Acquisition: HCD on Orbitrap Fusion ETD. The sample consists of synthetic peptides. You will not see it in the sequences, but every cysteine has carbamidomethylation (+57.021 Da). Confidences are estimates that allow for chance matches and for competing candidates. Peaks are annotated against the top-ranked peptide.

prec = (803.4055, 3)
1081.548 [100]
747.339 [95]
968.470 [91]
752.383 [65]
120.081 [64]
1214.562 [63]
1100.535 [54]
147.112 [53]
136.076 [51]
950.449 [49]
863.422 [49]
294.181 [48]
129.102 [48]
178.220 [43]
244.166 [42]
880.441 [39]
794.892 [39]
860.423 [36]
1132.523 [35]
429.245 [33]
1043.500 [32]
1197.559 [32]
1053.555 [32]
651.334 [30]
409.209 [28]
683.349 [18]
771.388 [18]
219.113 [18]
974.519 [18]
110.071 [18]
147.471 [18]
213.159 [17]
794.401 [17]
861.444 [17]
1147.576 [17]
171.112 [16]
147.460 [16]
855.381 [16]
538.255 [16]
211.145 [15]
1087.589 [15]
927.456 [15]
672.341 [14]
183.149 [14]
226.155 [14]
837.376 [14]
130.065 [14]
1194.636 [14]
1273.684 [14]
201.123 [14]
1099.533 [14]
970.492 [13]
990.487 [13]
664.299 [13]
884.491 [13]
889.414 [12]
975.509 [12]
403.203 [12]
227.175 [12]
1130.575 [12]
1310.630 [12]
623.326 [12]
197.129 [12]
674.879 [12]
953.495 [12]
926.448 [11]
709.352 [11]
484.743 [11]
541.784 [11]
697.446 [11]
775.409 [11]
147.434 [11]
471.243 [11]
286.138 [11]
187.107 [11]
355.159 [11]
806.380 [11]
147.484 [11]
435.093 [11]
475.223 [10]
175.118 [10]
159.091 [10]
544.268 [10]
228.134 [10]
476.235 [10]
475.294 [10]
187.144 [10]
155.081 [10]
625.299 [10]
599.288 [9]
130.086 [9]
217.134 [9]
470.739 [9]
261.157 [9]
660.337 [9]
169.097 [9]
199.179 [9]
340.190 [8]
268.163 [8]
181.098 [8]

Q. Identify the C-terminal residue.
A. K, lysine.

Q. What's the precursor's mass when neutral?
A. 2407.195 Da; that is (m/z − 1.00728) times 3.

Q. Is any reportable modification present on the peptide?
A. Nope.

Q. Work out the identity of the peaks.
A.
1081.55 → b10
968.47 → b9
752.38 → y6
120.08 → F immonium
1214.56 → y10
1100.54 → y9
147.11 → y1
136.08 → Y immonium
950.45 → b9-H2O
863.42 → y7-NH3
294.18 → y2
129.10 → y1-H2O
880.44 → y7
1043.50 → y8
1197.56 → y10-NH3
1053.56 → a10
651.33 → y5
409.21 → y3
683.35 → b13 2+
110.07 → H immonium
171.11 → b2
855.38 → b8
538.26 → y4
927.46 → b17-NH3 2+
837.38 → b8-H2O
1194.64 → b11
227.18 → int LL
1310.63 → y11-NH3
484.74 → b9 2+
228.13 → int LN
130.09 → y1-NH3
199.18 → int LL-CO

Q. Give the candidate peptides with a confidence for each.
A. GLEEHTSTLLLNGYQTLEDFK
Estimated confidence: very strong, 99%

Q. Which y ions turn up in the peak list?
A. y1, y2, y3, y4, y5, y6, y7, y8, y9 and y10.

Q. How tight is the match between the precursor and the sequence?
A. Calculated m/z 803.4042 implies an error of +1.6 ppm.